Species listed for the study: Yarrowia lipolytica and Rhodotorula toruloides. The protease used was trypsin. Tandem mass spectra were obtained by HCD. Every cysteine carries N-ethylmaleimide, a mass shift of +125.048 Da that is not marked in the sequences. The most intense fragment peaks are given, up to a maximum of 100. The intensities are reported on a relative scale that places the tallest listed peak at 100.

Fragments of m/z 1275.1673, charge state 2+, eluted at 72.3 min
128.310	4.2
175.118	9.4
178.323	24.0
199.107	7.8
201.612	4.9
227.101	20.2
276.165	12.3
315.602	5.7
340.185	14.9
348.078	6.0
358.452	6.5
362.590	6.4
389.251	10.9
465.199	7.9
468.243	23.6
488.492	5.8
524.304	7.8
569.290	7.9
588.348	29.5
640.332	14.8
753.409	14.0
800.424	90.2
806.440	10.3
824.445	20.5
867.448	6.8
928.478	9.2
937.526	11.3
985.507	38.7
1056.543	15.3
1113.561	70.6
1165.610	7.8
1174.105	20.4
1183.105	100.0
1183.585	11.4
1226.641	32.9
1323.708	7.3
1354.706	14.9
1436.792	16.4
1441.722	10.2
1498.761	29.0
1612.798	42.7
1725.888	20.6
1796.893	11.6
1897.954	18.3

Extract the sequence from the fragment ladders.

In neutral form, the 2+ precursor at m/z 1275.1673 has a mass of 2548.320 Da.

y fragments, read from the C-terminus, starting with one water and one proton (19.018):
y1 175.118: +156.100 = R
y2 276.165: +101.047 = T
y3 389.251: +113.086 = L/I
y5 588.348: +199.097 = tentatively A + Q, order unknown
y7 800.424: +212.076 = tentatively D + P, order unknown
y8 928.478: +128.054 = Q
y9 985.507: +57.029 = G
y10 1056.543: +71.036 = A
y11 1113.561: +57.018 = G
y12 1226.641: +113.080 = L/I
y13 1354.706: +128.065 = Q
y14 1441.722: +87.016 = S
y15 1498.761: +57.039 = G
y16 1612.798: +114.037 = N
y17 1725.888: +113.090 = L/I
y19 1897.954: +172.066 = tentatively A + T, or D + G, order unknown
Beyond the last y ion, up to the whole peptide (MH+): 651.37 = residues left unassigned

b ladder (N-terminus first), start = proton (1.007):
b(n) 524.304: +523.297 = residues left unassigned
b(n) 753.409: +229.105 = tentatively Q + T, order unknown
b(n) 824.445: +71.036 = A
b(n) 937.526: +113.081 = L/I

Joining the ladders at b 524.304 and y 1897.954: 128.08 = Q
Joining the ladders at b 753.409 and y 1897.954: 101.03 = T

So far the sequence reads <523.297>QTALNGSQLGAGQ<212.076><199.097>LTR, with masses in place of the unread parts. L = Leu or Ile.

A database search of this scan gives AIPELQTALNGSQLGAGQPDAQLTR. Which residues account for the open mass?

The gap of 523.297 is AIPEL, calculated 523.301.
The gap of 212.076 is PD, calculated 212.080.
The gap of 199.097 is AQ, calculated 199.096.
The peptide's calculated mass is 2548.325 Da.

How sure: very high, 99%
Interpreted peaks: {"175.118": "y1", "199.107": "int. PE-CO", "227.101": "int. PE", "276.165": "y2", "340.185": "int. IPE", "389.251": "y3", "468.243": "int. PELQ", "524.304": "b5", "569.290": "int. PELQT", "588.348": "y5", "640.332": "int. PELQTA", "753.409": "b7", "800.424": "y7", "806.440": "b8-H2O", "824.445": "b8", "928.478": "y8", "937.526": "b9", "985.507": "y9", "1056.543": "y10", "1113.561": "y11", "1174.105": "y23-H2O^2", "1183.105": "y23^2", "1226.641": "y12", "1323.708": "b13", "1354.706": "y13", "1436.792": "b14", "1441.722": "y14", "1498.761": "y15", "1612.798": "y16", "1725.888": "y17", "1796.893": "y18", "1897.954": "y19"}